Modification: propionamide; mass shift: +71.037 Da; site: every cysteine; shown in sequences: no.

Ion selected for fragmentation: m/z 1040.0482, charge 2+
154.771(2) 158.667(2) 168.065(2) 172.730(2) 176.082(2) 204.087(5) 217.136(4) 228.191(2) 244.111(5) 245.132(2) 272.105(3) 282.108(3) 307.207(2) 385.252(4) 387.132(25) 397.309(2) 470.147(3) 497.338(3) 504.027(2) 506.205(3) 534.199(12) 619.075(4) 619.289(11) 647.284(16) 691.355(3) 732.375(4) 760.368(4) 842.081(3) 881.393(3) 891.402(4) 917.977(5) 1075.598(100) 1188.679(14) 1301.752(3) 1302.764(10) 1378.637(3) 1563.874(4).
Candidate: MIPCDFLIPVQTQHPIR
Match confidence: 90%
Competing matches: none in contention
Precursor error: +0.6 ppm
Intensity explained: 74%
Bonds covered: 6 of 16
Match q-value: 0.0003
From protein: Glucose-6-phosphate isomerase (GPI, P06744)
Marked peaks: a2 (217.136); internal PC-CO (244.111); b2 (245.132); internal PC (272.105); y3 (385.252); internal PCD (387.132); internal PCDF (534.199); internal PCDFL (647.284); internal PCDFLI (760.368); b7 (891.402); y15 2+ (917.977); y9 (1075.598); y10 (1188.679); y11 (1301.752); y13 (1563.874)

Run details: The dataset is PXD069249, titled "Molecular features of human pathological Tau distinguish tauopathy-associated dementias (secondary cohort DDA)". The sample was taken from Homo sapiens. Sample details: material: brain tissue, Brodmann area 39; extract: sarkosyl-insoluble fraction; clinical group: progressive supranuclear palsy. The enzyme used for digestion was trypsin. Setup: Q Exactive HF, HCD.